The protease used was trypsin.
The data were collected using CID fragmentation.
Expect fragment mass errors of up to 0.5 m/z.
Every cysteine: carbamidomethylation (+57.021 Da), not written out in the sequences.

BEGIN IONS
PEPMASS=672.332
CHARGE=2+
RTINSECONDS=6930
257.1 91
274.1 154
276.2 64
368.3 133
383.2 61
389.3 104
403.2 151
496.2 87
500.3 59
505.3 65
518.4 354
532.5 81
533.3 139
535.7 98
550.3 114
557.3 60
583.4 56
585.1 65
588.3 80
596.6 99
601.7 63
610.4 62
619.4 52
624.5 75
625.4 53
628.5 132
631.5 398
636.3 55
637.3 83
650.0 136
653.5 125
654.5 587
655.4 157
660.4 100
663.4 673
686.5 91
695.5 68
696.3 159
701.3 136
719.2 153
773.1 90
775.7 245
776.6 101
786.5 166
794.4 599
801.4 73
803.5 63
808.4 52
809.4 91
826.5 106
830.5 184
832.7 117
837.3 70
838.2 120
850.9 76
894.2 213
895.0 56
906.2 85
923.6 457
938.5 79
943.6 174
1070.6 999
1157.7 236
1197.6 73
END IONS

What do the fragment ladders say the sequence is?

Since the precursor at m/z 672.332 has charge 2+, its neutral mass is 1342.649 Da.

y fragments, read from the C-terminus, starting with one water and one proton (19.018):
y2 276.2: +257.2 = a mass that would fit A + W, or C(+57.02) + P, or E + K/Q, or R + T
y3 389.3: +113.1 = L/I
y4 518.4: +129.1 = E
y5 631.5: +113.1 = L/I
y6 794.4: +162.9 = Y
y7 923.6: +129.2 = E
y8 1070.6: +147.0 = F
y9 1157.7: +87.1 = S
Mass difference, last y ion to MH+: 186.0 = W

The b series goes from the N-terminus, and its starting value is a proton (1.007):
b2 274.1: +273.1 = a mass that would fit C(+57.02) + L/I, or S + W
b4 550.3: +276.2 = a mass that would fit E + F, or E + M(+15.99), or L/I + Y
b6 826.5: +276.2 = a mass that would fit E + F, or E + M(+15.99), or L/I + Y
b? 1197.6: +371.1 = a stretch that the mass alone does not identify
Step from the last b ion to MH+ less water: 128.0 = K/Q

The complement of y 276.2 lies 129.1 from b 1197.6: E

The peptide in the match is WSFEYLELEK, at 1342.645 Da by calculation. The ladders do not distinguish L from I or K from Q.

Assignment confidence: 99%
Matched peaks:
ion	m/z
y2+	276.2
y3+	389.3
y4+	518.4
y5+	631.5
y6+	794.4
y7+	923.6
y8+	1070.6
y9+	1157.7
b2+	274.1
b4+	550.3
b6+	826.5
b9+	1197.6
y4-H2O+	500.3
b3-H2O+	403.2
b4-NH3+	533.3
b5-H2O+	695.5
b6-H2O+	808.4
b7-NH3+	938.5
precursor-H2O++	663.4